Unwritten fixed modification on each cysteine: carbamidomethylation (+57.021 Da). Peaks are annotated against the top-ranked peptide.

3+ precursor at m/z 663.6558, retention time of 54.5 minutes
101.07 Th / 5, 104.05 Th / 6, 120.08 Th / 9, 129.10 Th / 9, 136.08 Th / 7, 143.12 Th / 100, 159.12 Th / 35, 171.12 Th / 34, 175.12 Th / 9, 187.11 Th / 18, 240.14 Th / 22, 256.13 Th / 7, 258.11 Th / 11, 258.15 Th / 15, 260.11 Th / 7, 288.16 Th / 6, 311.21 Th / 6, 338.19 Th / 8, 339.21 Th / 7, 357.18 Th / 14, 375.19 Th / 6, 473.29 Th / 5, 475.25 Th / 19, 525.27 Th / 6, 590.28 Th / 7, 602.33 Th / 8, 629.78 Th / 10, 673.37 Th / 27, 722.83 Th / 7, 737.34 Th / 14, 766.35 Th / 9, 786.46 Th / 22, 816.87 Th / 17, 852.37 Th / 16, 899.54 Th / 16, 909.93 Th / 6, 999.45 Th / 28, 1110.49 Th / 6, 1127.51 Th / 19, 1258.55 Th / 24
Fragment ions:
- 175.12: y1 +R
- 338.19: y2 +Y
- 475.25: y3 +H
- 590.28: y4 +D
- 737.34: y5 +F
- 852.37: y6 +D
- 999.45: y7 +F
- 1127.51: y8 +Q
- 1258.55: y9 +M
- 629.78: y9^2+
- 722.83: y11^2+ +SV
- 766.35: y12^2+ +S
- 816.87: y13^2+ +T
- 909.93: y15^2+ +SV
- 171.12: b2 +GI
- 258.15: b3 +S
- 1110.49: y8-NH3
- 240.14: b3-H2O
- 339.21: b4-H2O
- 143.12: a2
- 159.12: SV-CO internal
- 187.11: SV internal
- 260.11: MQ internal
- 288.16: SVT internal
- 375.19: SVTS internal
- 101.07: imm(Q)
- 104.05: imm(M)
- 120.08: imm(F)
- 136.08: imm(Y)
Possible identities:
1) GISVTSSVMQFDFDHYR	0.99
Mass error: +18.0 ppm; Backbone bonds with an ion: 14 of 16; Order taken from the database: G1-I2, S7-V8
Further peaks fit a co-eluting peptide: GVGSQLIAEALNR, 2+, precursor 664.38. Ions: y4 473.29, y5 602.33, y6 673.37, y7 786.46, y8 899.54

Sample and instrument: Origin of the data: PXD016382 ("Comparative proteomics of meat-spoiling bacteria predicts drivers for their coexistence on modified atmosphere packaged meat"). Sample details: material: bacterial cells; medium: meat simulation medium; time: exponential growth phase. Proteins were digested with trypsin. Acquisition details: instrument Q Exactive HF-X, fragmentation HCD.